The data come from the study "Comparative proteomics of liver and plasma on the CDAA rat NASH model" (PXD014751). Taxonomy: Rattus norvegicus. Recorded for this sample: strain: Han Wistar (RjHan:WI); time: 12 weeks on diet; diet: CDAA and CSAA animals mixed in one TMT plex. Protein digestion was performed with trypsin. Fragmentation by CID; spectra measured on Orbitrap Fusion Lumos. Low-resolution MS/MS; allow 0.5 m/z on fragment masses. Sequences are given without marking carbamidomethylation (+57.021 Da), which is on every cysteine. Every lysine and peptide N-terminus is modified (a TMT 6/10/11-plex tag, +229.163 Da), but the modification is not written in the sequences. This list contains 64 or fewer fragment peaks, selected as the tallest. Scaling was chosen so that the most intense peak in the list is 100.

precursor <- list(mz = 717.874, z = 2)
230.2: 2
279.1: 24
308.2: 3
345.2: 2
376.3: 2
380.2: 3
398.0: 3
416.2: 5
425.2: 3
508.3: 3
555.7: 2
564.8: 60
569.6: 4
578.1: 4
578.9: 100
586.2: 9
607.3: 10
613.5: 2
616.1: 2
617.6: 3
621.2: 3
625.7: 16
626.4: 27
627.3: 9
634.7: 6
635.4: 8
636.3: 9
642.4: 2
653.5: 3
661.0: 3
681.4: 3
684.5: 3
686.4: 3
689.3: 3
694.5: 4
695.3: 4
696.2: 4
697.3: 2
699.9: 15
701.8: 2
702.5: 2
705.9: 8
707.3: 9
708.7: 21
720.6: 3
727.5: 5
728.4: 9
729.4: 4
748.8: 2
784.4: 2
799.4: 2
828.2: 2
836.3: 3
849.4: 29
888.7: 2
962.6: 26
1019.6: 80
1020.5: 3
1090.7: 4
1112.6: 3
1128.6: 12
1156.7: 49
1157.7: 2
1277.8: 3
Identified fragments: 279.1 y2, 345.2 b1, 416.2 y3, 508.3 b2, 578.9 b8++, 586.2 y5, 607.3 b3, 708.7 precursor-H2O++, 849.4 b5, 962.6 b6, 1019.6 b7, 1020.5 b7 isotope, 1090.7 y9, 1128.6 a8, 1156.7 b8, 1157.7 b8 isotope
ID: DYVLELGHPY (high, 99%)
Formula: C65[13C]4H100N13[15N]O19
Calculated monoisotopic mass: 1433.7394 Da
Matched intensity: 58%
Protein: THO complex subunit 5 homolog (Thoc5, Q68FX7)
Termini: one end was not made by the enzyme